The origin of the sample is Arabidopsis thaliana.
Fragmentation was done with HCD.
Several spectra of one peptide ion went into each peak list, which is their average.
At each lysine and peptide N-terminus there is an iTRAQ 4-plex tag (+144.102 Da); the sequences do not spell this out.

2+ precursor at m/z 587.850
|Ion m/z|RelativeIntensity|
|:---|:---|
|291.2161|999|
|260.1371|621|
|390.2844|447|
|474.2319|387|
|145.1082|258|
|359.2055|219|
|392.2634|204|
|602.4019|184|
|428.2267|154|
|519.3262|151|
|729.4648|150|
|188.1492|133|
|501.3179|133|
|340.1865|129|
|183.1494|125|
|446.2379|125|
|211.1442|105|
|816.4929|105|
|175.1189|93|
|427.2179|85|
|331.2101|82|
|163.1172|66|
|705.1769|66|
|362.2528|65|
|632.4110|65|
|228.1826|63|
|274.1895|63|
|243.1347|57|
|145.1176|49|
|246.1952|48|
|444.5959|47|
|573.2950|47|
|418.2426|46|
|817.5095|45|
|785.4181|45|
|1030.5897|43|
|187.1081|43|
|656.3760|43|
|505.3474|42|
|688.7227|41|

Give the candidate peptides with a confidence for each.
N(deam)VSPIEVK
Certainty: very strong, 99%
Alternative assignments: none in contention

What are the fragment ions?
tag ion 145.1082, int PI-CO 183.1494, int VS 187.1081, int PI 211.1442, int IE 243.1347, b1 260.1371, y1-NH3 274.1895, y1 291.2161, a2 331.2101, int PIE 340.1865, b2 359.2055, y2 390.2844, a3 418.2426, int SPIE 427.2179, b3-H2O 428.2267, b3 446.2379, y3-H2O 501.3179, y3 519.3262, y4 632.4110, b5 656.3760, y5 729.4648, b6 785.4181, y6 816.4929, y6 isotope 817.5095

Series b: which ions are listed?
b1, b2, b3, b5 and b6.

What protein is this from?
Photosystem I reaction center subunit II-1, chloroplastic (psaD1, Q9S7H1), residues 192 to 199; the same sequence is also encoded elsewhere (other genes: 1).